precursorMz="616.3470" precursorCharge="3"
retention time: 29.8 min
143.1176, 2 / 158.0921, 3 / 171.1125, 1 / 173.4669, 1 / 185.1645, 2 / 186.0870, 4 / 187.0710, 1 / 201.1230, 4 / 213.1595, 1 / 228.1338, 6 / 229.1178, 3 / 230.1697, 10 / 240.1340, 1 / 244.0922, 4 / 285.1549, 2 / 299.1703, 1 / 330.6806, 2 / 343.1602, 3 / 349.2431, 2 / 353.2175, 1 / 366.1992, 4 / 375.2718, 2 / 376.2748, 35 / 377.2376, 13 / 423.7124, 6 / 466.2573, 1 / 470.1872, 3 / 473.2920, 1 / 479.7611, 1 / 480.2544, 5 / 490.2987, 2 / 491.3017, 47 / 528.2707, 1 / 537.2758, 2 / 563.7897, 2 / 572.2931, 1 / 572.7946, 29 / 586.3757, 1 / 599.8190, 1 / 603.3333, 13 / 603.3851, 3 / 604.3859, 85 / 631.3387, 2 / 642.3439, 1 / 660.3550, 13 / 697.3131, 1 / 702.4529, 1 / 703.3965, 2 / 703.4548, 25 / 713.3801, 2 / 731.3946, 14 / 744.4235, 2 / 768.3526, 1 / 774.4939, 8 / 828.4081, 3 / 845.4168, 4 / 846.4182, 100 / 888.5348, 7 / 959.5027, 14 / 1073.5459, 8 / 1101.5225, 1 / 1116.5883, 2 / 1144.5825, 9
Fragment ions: 143.1176 (internal AV-CO), 158.0921 (internal NA-CO), 171.1125 (internal AV), 185.1645 (internal VL-CO), 186.0870 (internal NA), 187.0710 (internal EG), 201.1230 (internal DI-CO), 213.1595 (internal VL), 228.1338 (internal IN), 229.1178 (internal DI), 230.1697 (intact tag), 244.0922 (internal GAD), 285.1549 (internal NAV), 299.1703 (internal INA), 343.1602 (internal DIN), 349.2431 (a_1), 376.2748 (y_1), 377.2376 (b_1), 470.1872 (internal PEGAD), 473.2920 (y_2-H2O), 491.3017 (y_2), 586.3757 (y_3-H2O), 603.3333 (b_3), 604.3859 (y_3), 642.3439 (b_4-H2O), 660.3550 (b_4), 703.3965 (a_5), 703.4548 (y_4), 713.3801 (b_5-H2O), 731.3946 (b_5), 774.4939 (y_5), 828.4081 (b_6-H2O), 846.4182 (b_6), 888.5348 (y_6), 959.5027 (b_7), 1073.5459 (b_8), 1116.5883 (a_9), 1144.5825 (b_9)
Call: [+229.1629]-FPEGADINAVLDK[+229.1629]
Certainty: confident, 99%
Modified residues: a TMT 6/10/11-plex tag on the N-terminus and a TMT 6/10/11-plex tag on K13
Chemical formula: C78[13C]8H137N17[15N]2O25
Calculated monoisotopic mass: 1846.0242 Da
Backbone bonds with an ion: 11 of 12
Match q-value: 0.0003
Protein match: ATP citrate synthase (CTHT_0015970, G0S248)
Observed mass: 1846.019 Da

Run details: The sample under study is from Thermochaetoides thermophila. Conditions of this sample: strain: CGMCC 3.17990; material: mycelium; medium: CCM medium; time: 3 days growth; temperature: 30, 50 and 55 °C mixed in one TMT set; fraction: 18. Protease for the digest: trypsin. Fragmentation by HCD; spectra measured on Q Exactive Plus.